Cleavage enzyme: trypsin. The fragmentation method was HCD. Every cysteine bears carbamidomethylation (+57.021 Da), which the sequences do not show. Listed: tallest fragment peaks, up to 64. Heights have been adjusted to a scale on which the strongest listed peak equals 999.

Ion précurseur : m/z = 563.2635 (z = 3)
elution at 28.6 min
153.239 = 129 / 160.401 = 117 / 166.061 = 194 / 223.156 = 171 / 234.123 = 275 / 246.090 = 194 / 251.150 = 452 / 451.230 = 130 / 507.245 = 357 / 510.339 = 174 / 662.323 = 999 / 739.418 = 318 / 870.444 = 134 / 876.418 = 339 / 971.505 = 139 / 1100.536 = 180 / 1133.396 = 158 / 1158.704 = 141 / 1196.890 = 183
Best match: MNNDIETMNDHLLK
Certainty: 90%
Next best: -
Molecular formula: C69H114N20O25S2
Calculated monoisotopic mass: 1686.7705 Da
Error: -1.1 ppm
Explained intensity: 24%
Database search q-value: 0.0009
Neutral mass: 1686.769 Da
Order not fixed by the main ion series: M1-N2, N3-I5, N9-D10, H11-K14
Fragment matches:
| m/z | ion |
|---|---|
| 510.339 | y4 |
| 739.418 | y6 |
| 870.444 | y7 |
| 971.505 | y8 |
| 1100.536 | y9 |
| 246.090 | b2 |